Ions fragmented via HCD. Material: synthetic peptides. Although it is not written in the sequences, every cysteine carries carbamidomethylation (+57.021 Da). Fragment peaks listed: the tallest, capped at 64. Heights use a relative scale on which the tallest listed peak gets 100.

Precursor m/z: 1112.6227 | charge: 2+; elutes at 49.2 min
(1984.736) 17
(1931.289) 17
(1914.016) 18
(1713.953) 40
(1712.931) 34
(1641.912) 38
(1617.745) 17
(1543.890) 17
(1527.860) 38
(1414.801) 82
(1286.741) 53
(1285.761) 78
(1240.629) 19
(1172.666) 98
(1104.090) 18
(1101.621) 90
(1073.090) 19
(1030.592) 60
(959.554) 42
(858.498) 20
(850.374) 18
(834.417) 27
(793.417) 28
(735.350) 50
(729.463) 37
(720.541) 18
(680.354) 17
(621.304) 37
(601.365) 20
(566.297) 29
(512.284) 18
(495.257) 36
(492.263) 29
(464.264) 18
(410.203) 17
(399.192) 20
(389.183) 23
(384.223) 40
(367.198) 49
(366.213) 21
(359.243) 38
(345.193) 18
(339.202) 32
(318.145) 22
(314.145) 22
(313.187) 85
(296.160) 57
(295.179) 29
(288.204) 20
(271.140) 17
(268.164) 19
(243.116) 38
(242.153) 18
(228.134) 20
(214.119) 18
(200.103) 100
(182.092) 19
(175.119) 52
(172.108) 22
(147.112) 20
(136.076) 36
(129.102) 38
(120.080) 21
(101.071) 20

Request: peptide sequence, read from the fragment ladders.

Precursor neutral mass is 2223.231 Da (m/z 1112.6227, charge state 2+).

y series, read from the C-terminus, starting from water plus a proton (19.018):
y1 175.119: +156.101 = R
y2 288.204: +113.085 = L/I
y3 359.243: +71.039 = A
y5 601.365: +242.122 = tentatively E + L/I, or K + N, order unknown
y6 729.463: +128.098 = K
y7 858.498: +129.035 = E
y8 959.554: +101.056 = T
y9 1030.592: +71.038 = A
y10 1101.621: +71.029 = A
y11 1172.666: +71.045 = A
y12 1285.761: +113.095 = L/I
y13 1414.801: +129.040 = E
y15 1641.912: +227.111 = tentatively L/I + N, or Q + V, order unknown
y16 1712.931: +71.019 = A
Gap from the last y ion to MH+: 511.31 = an unresolved gap

b-ion series, N-terminus onward, starting at 1.007 (a proton):
b2 200.103: +199.096 = tentatively A + Q, order unknown
b3 313.187: +113.084 = L/I
b4 384.223: +71.036 = A
b5 512.284: +128.061 = Q

The steps fix <199.096>LAQA<227.111>ELAAATEK<242.122>ALR, where a mass stands for residues that they leave open. Each L may be isoleucine.

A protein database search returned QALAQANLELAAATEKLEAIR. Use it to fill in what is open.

199.096 = QA (calculated 199.096)
227.111 = NL (calculated 227.127)
242.122 = LE (calculated 242.127)
Its calculated mass is 2223.222 Da, and the precursor gives 2223.231.

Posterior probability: 99%
Peak identities: 200.10 is b2, 1172.67 is y11, 1101.62 is y10, 313.19 is b3, 1414.80 is y13, 1285.76 is y12, 1030.59 is y9, 296.16 is b3-17, 175.12 is y1, 367.20 is b4-17, 959.55 is y8, 384.22 is b4, 1527.86 is y14, 1641.91 is y15, 359.24 is y3, 729.46 is y6, 495.26 is b5-17, 1712.93 is y16, 295.18 is b3-18, 566.30 is b6-17, 793.42 is b8-17, 314.15 is int. QAN, 172.11 is a2, 366.21 is b4-18, 601.37 is y5, 228.13 is int. NL, 288.20 is y2, 858.50 is y7, 101.07 is a1, 182.09 is b2-18, 214.12 is int. AAA, 1104.09 is parent-17^2+, 512.28 is b5, 271.14 is int. AQA